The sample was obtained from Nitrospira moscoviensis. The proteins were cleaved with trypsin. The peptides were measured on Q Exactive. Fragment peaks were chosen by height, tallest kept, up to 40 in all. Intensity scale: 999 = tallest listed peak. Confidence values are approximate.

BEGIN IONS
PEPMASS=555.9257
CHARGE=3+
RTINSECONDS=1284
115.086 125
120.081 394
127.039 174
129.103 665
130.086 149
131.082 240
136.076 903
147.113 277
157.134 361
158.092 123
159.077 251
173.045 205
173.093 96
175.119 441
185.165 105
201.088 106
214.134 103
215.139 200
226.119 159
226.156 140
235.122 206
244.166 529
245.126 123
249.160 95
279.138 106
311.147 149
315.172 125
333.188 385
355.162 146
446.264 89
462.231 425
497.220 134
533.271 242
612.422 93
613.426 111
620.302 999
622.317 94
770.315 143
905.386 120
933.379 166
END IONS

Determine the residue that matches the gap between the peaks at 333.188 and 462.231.
Gap of 129.043 observed, consistent with residue mass 129.043 for glutamate (E).

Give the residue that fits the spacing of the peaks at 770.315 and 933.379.
Peak-to-peak difference 163.064; matches tyrosine (Y), residue mass 163.063.

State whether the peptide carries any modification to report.
No, there is none to report.

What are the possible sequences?
* GDTPHFDYISAEASR - confident, 99%

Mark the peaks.
- 120.08: immonium F
- 131.08: int SA-28
- 136.08: immonium Y
- 158.09: y1-17
- 159.08: int SA
- 173.09: int AE-28
- 175.12: y1
- 201.09: int AE
- 235.12: int PH
- 245.13: y2-17
- 333.19: y3
- 462.23: y4
- 533.27: y5
- 620.30: y6
- 770.32: b7
- 905.39: a8
- 933.38: b8

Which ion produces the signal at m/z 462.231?
The identity of the m/z 462.231 peak is y4: the last 4 residues (EASR), charge 1+.